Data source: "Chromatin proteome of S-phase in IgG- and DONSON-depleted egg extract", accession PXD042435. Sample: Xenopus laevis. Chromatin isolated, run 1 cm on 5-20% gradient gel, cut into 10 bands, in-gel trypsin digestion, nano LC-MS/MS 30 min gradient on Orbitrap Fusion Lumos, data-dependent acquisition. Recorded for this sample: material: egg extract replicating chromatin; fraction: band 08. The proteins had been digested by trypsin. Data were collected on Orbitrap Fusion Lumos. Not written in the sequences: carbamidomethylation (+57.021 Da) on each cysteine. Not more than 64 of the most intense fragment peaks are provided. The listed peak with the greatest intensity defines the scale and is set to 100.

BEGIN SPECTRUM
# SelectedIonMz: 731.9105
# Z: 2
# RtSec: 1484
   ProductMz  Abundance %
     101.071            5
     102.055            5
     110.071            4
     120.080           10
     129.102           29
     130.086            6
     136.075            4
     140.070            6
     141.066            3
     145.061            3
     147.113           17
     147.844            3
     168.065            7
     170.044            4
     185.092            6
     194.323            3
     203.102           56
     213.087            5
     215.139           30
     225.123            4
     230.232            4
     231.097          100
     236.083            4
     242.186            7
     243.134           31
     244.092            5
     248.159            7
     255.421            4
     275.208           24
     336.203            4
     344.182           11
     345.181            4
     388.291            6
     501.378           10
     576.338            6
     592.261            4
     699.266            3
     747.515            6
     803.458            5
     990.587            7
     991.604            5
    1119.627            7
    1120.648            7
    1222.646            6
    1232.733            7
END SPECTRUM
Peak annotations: [(231.097, "b2"), (203.102, "a2"), (243.134, "internal-EL"), (215.139, "internal-EL-CO"), (129.102, "y1-H2O"), (275.208, "y2"), (147.113, "y1"), (344.182, "b3"), (120.080, "immonium F"), (501.378, "y4"), (1119.627, "y9"), (1232.733, "y10"), (242.186, "internal-LK"), (990.587, "y8"), (388.291, "y3"), (130.086, "y1-NH3"), (747.515, "y6"), (102.055, "immonium E"), (213.087, "b2-H2O"), (244.092, "internal-EN"), (225.123, "internal-EL-H2O")]
Best match: TELENEFVLLKK
Confidence: near certain, 99%
Formula: C67H111N15O21; Theoretical neutral mass: 1461.8079 Da; Intensity explained: 78%; Cleavages seen: 8 of 11; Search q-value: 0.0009; Stretches of unproven order: T1-E2, N5-E6, F7-V8